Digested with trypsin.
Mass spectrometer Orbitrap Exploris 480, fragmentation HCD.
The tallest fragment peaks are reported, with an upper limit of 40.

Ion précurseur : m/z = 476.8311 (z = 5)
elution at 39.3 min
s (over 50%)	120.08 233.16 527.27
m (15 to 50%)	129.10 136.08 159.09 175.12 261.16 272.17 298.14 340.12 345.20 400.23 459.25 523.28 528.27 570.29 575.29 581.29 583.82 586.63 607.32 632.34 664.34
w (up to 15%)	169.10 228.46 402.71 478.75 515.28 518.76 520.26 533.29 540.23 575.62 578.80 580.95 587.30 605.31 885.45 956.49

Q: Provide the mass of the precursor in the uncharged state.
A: 2379.119 Da, where the mass equals 5 times (m/z − 1.00728).

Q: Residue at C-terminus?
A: R, that is, arginine.

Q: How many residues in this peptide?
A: Number of residues: 19.

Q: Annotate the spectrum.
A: 120.08 immonium F, 159.09 immonium W, 175.12 y1, 340.12 b3, 345.20 y5^2+, 402.71 y6^2+, 459.25 y7^2+, 523.28 y8^2+, 528.27 int(WGRQ), 533.29 y4, 540.23 b9^2+, 578.80 y9-NH3^2+, 586.63 y14^3+, 587.30 y9^2+

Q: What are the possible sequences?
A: HSDPWGRQDQQQLDRPFNR - 99%

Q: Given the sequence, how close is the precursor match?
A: Theory gives m/z 476.8316; the error is then -1.1 ppm.

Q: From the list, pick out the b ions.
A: b3 and b9.

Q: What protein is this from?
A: PHD finger protein 3 (PHF3, Q92576), residues 1897 to 1915.

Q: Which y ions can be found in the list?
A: y1, y4, y5, y6, y7, y8, y9 and y14.